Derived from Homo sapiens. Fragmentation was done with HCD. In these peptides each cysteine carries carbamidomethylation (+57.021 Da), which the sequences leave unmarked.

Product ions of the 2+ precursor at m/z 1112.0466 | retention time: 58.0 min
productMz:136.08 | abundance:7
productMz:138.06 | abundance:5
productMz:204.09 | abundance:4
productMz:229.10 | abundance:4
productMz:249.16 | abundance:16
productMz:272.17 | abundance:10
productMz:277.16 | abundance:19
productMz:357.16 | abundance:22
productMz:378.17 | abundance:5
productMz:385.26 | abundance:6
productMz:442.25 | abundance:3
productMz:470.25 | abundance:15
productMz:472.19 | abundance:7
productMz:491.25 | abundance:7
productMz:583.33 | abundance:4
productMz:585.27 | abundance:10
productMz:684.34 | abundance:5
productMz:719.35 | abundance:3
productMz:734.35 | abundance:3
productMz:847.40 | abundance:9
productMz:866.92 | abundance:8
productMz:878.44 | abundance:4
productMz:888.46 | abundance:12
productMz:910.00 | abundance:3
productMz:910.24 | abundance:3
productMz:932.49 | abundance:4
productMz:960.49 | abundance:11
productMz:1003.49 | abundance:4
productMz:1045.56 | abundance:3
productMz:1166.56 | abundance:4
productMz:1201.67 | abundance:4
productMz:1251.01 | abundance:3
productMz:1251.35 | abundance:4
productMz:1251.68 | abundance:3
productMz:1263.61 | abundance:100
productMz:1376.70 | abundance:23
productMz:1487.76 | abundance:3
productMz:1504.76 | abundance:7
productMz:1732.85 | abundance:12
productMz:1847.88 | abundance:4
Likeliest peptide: IYVDPMQLPYDSTWELPR
Match confidence: firm
PTMs: none
Formula: C103H151N23O30S
Calculated monoisotopic mass: 2222.0718 Da
Protein match: Platelet-derived growth factor receptor beta (PDGFRB, P09619)
Position in protein: 580-597
Measured neutral mass: 2222.079 Da
Annotation: 136.08 = imm(Y); 229.10 = internal PM; 249.16 = a2; 272.17 = y2; 277.16 = b2; 357.16 = internal PMQ; 378.17 = internal YVD; 385.26 = y3; 470.25 = internal PMQL; 472.19 = internal DPMQ; 491.25 = b4; 719.35 = b6; 847.40 = b7; 866.92 = y14++; 888.46 = y7; 960.49 = b8; 1003.49 = y8; 1166.56 = y9; 1263.61 = y10; 1376.70 = y11; 1504.76 = y12; 1732.85 = y14; 1847.88 = y15